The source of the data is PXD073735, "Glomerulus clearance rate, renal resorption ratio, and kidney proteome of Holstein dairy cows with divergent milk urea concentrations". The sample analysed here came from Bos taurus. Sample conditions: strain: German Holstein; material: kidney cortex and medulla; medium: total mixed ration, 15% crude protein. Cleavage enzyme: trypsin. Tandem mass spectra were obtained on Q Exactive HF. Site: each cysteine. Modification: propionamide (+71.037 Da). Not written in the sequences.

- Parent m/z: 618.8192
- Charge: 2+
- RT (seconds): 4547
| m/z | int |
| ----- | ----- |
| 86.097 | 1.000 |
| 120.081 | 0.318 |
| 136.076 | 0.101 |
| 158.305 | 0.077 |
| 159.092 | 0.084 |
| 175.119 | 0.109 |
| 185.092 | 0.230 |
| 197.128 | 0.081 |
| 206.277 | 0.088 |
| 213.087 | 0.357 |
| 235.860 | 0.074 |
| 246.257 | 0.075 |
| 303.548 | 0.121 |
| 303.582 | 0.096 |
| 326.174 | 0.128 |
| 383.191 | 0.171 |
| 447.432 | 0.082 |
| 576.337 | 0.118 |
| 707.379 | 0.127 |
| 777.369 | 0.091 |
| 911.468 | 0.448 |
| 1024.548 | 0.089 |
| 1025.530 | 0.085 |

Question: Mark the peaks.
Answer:
imm L/I: 86.097
y8: 911.468
b2: 213.087
imm F: 120.081
a2: 185.092
b4: 383.191
b3: 326.174
y6: 707.379
y5: 576.337
y9: 1024.548

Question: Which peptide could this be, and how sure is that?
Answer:
1. DPLGFMTSLQK, probability 99%

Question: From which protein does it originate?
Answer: 25/26-hydroxycholesterol 7alpha-hydroxylase (CYP7B1, E1BAX6), residues 70 to 80.

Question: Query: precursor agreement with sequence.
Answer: The error is +1.5 ppm relative to the theoretical m/z of 618.8183.